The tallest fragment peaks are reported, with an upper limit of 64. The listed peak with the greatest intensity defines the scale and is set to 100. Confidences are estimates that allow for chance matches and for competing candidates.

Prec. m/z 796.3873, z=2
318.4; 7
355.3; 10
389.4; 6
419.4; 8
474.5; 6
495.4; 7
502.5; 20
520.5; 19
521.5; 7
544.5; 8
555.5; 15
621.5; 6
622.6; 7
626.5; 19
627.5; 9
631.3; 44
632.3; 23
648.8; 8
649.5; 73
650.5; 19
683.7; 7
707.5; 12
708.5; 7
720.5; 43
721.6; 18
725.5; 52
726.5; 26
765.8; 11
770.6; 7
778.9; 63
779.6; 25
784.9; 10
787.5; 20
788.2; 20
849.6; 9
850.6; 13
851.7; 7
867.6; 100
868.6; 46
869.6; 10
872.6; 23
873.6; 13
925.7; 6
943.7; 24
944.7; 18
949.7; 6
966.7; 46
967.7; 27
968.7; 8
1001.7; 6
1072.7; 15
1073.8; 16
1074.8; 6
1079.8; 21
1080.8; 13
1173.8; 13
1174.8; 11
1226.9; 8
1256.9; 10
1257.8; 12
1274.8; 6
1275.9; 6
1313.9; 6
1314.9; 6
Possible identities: {"DYSFLVFAETTNGK": "confident"}
Mods: none; Elemental formula: C73H106N16O24; Calculated monoisotopic mass: 1590.7566 Da; Error: +2.2 ppm; Share of listed intensity explained: 70%; Backbone bonds with an ion: 10 of 13; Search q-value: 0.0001
Ions assigned:
318.4,y3
419.4,y4
495.4,b4-H2O
502.5,y5-H2O
520.5,y5
521.5,y5 13C
626.5,b5
627.5,b5 13C
649.5,y6
650.5,y6 13C
707.5,b6-H2O
708.5,b6-H2O 13C
720.5,y7
721.6,y7 13C
725.5,b6
726.5,b6 13C
787.5,prec-H2O++
849.6,y8-H2O
850.6,y8-NH3
851.7,y8-NH3 13C
867.6,y8
868.6,y8 13C
872.6,b7
873.6,b7 13C
925.7,b8-H2O
943.7,b8
944.7,b8 13C
949.7,y9-NH3
966.7,y9
967.7,y9 13C
1072.7,b9
1079.8,y10
1080.8,y10 13C
1173.8,b10
1174.8,b10 13C
1226.9,y11
1256.9,b11-H2O
1274.8,b11
1313.9,y12
1314.9,y12 13C

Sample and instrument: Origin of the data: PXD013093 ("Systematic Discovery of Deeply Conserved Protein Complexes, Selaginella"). Taxon: Selaginella moellendorffii. Sample details: run type: fraction series; material: green tissue; extract: native protein extract, size exclusion chromatography; fraction: SEC fraction 20. The proteins had been digested by trypsin. The instrument used was Orbitrap Fusion Lumos. Fragment masses are of low resolution, good to about 0.5 m/z.